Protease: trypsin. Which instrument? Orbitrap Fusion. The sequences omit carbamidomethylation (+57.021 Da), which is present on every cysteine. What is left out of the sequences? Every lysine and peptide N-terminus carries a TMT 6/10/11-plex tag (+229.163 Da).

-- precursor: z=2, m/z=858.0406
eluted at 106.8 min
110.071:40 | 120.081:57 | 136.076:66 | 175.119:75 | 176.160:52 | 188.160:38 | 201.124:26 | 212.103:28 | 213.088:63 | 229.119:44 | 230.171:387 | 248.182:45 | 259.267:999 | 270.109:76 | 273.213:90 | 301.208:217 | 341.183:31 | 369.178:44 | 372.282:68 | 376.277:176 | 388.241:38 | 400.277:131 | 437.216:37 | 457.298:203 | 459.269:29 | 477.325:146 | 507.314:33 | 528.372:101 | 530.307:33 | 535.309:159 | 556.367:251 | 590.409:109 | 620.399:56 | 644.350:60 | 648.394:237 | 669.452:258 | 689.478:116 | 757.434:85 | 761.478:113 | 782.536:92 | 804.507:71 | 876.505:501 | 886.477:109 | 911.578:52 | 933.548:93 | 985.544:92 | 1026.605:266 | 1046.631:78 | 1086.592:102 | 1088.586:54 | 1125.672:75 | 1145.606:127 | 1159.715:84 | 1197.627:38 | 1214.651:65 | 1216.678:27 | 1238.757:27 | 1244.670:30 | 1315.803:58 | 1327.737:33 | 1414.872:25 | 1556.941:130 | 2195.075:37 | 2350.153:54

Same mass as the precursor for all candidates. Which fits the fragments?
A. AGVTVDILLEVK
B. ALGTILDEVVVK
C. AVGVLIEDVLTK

C, which is AVGVLIEDVLTK.

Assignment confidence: near certain
Peaks accounted for: {"tag ion": 230.171, "b8": 1026.605, "b5": 669.452, "b4": 556.367, "b1": 301.208, "b3": 457.298, "y1": 376.277, "y2": 477.325, "b2": 400.277, "y4": 689.478, "y3": 590.409, "a4": 528.372, "y6": 933.548, "b6": 782.536, "a1": 273.213, "y8": 1159.715, "y7": 1046.631, "b9": 1125.672, "y5": 804.507, "a2": 372.282, "y10": 1315.803, "b7": 911.578, "b10": 1238.757, "y11": 1414.872}
Another precursor seems to contribute: GTFIIDPDGVIQTVEINAGGIGR/3 at m/z 857.80, with y1 175.119, b2 388.241, y5 459.269, y6 530.307, b3 535.309, y7 644.350, b4 648.394, y8 757.434, b5 761.478, b6 876.505, y9 886.477, y10 985.544, y11 1086.592, b8 1088.586, b9 1145.606, y12 1214.651, b10 1244.670, y13 1327.737